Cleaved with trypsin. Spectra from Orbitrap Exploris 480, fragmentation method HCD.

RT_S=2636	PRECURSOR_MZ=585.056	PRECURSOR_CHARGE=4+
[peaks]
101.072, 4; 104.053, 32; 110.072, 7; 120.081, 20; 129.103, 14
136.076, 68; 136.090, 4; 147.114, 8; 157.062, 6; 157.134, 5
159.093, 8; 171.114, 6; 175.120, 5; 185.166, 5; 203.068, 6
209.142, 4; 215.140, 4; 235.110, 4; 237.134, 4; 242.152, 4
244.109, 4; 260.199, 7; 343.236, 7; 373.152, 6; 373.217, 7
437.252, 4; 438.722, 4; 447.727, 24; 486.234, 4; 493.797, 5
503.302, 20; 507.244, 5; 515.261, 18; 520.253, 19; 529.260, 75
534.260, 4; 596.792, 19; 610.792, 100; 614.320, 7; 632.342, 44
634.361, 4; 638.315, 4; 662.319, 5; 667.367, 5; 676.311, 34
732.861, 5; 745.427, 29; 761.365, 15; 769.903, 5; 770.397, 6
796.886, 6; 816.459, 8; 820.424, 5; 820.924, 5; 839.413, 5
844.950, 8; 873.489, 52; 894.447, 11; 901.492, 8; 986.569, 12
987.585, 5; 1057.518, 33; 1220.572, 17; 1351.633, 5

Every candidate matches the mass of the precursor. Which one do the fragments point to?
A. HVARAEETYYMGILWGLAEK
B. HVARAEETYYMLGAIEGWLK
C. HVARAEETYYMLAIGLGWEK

B
Counting the matched b and y ions gives 14 for A, 23 for B and 16 for C.

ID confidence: highly likely, 90%
Assignments:
104.053: M immonium
110.072: H immonium
129.103: y1-H2O
136.076: Y immonium
147.114: y1
159.093: W immonium
171.114: internal VA
209.142: a2
237.134: b2
242.152: internal LGA
244.109: internal GW
260.199: y2
373.152: internal EGW
373.217: y6^2
437.252: y8^2
438.722: b8-H2O^2
447.727: b8^2
486.234: internal RAEE
493.797: y9^2
503.302: y4
520.253: b9-H2O^2
529.260: b9^2
610.792: b10^2
632.342: y5
676.311: b11^2
732.861: b12^2
745.427: y6
761.365: b13^2
796.886: b14^2
816.459: y7
873.489: y8
894.447: b8
986.569: y9
1057.518: b9
1220.572: b10
1351.633: b11